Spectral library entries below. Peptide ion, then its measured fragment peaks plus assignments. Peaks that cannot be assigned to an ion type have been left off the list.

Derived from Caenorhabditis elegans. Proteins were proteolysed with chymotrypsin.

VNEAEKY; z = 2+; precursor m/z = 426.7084
    102.055 (8) "E immonium"
    136.076 (25) "Y immonium"
    182.081 (19) "y1"
    186.124 (12) "a2"
    197.092 (31) "b2-NH3"
    214.119 (35) "b2"
    293.150 (16) "y2-NH3"
    297.120 (5) "internal NEA-H2O"
    310.177 (100) "y2"
    312.119 (6) "internal EAE-H2O"
    315.131 (43) "internal NEA"
    326.135 (13) "b3-NH3"
    329.183 (7) "internal AEK"
    330.131 (7) "internal EAE"
    343.162 (7) "b3"
    397.173 (4) "b4-NH3"
    421.209 (28) "y3-H2O"
    439.220 (23) "y3"
    444.174 (15) "internal NEAE"
    458.226 (4) "internal EAEK"
    492.246 (4) "y4-H2O"
    510.257 (26) "y4"
    621.289 (11) "y5-H2O"
    639.300 (14) "y5"
    735.331 (3) "y6-H2O"
    736.317 (16) "y6-NH3"
    753.343 (21) "y6"
Certainty: 99%

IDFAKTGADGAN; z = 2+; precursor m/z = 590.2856
    120.081 (41) "F immonium"
    133.061 (100) "y1"
    173.056 (6) "internal DG"
    187.071 (15) "y2-NH3"
    200.140 (20) "internal AK"
    201.123 (45) "a2"
    204.098 (12) "y2"
    229.119 (64) "b2"
    235.108 (7) "internal DF-CO"
    244.093 (17) "y3-NH3"
    263.103 (11) "internal DF"
    345.140 (7) "internal TGAD"
    358.209 (7) "internal AKTG"
    376.187 (20) "b3"
    447.225 (9) "b4"
    605.253 (9) "y7"
    716.324 (11) "y8-NH3"
    733.349 (18) "y8"
    787.360 (9) "y9-NH3"
    804.388 (14) "y9"
    934.431 (12) "y10-NH3"
    951.454 (21) "y10"
    976.474 (9) "b10"
    1049.457 (7) "y11-NH3"
    1066.483 (14) "y11"
Certainty: 99%

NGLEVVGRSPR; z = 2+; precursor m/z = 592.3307
    172.071 (73) "b2"
    175.119 (48) "y1"
    268.129 (18) "b3-NH3"
    272.172 (41) "y2"
    285.156 (78) "b3"
    359.203 (19) "y3"
    397.172 (29) "b4-NH3"
    414.200 (39) "b4"
    535.311 (49) "y10²⁺"
    555.300 (78) "y5-NH3"
    572.328 (24) "y5"
    583.325 (40) "p-H2O²⁺"
    654.370 (100) "y6-NH3"
    671.397 (18) "y6"
    753.436 (89) "y7-NH3"
    770.463 (48) "y7"
    882.480 (82) "y8-NH3"
    899.503 (27) "y8"
Certainty: 99%

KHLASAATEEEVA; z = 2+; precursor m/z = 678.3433
    159.077 (4) "internal AS"
    189.124 (29) "y2"
    201.124 (8) "internal EV-CO"
    203.103 (6) "internal TE-CO"
    211.108 (4) "internal EV-H2O"
    213.087 (8) "internal TE-H2O"
    223.155 (3) "internal HL-CO"
    229.119 (6) "internal EV"
    231.098 (19) "internal TE"
    241.082 (27) "internal EE-H2O"
    251.151 (8) "internal HL"
    259.093 (35) "internal EE"
    266.161 (13) "b2"
    322.188 (4) "internal HLA"
    340.151 (4) "internal EEV-H2O"
    342.130 (5) "internal TEE-H2O"
    358.161 (4) "internal EEV"
    360.141 (12) "internal TEE"
    361.236 (5) "b3-H2O"
    370.125 (9) "internal EEE-H2O"
    379.246 (17) "b3"
    388.136 (10) "internal EEE"
    450.283 (16) "b4"
    489.184 (7) "internal TEEE"
    519.305 (4) "b5-H2O"
    537.316 (8) "b5"
    580.358 (4) "a6"
    590.343 (7) "b6-H2O"
    608.353 (21) "b6"
    661.380 (6) "b7-H2O"
    752.442 (3) "a8"
    762.428 (34) "b8-H2O"
    780.438 (44) "b8"
    881.485 (9) "a9"
    891.470 (36) "b9-H2O"
    909.480 (74) "b9"
    1010.528 (9) "a10"
    1020.513 (23) "b10-H2O"
    1038.524 (88) "b10"
    1139.572 (11) "a11"
    1149.555 (23) "b11-H2O"
    1167.566 (100) "b11"
Certainty: 99%

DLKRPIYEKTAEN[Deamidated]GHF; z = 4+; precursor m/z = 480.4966
    166.087 (21) "y1"
    173.092 (9) "internal TA"
    195.088 (14) "internal GH"
    201.124 (100) "a2"
    285.204 (7) "internal KR"
    303.146 (29) "y2"
    310.118 (7) "internal N[Deamidated]GH"
    360.167 (29) "y3"
    398.288 (7) "internal LKR"
    439.158 (10) "internal EN[Deamidated]GH"
    475.195 (49) "y4"
    495.342 (11) "internal LKRP"
    513.316 (11) "b4"
    586.226 (31) "y5-H2O"
    604.237 (23) "y5"
    657.264 (6) "y6-H2O"
    675.274 (36) "y6"
    695.457 (14) "a6"
    723.452 (8) "b6"
    758.311 (10) "y7-H2O"
    776.322 (27) "y7"
    858.520 (13) "a7"
    886.515 (8) "b7"
    904.417 (11) "y8"
    987.562 (12) "a8"
    1015.558 (28) "b8"
    1143.653 (10) "b9"
    1196.525 (7) "y10"
    1672.850 (8) "y14-H2O"
    1690.860 (15) "y14"
Certainty: 99%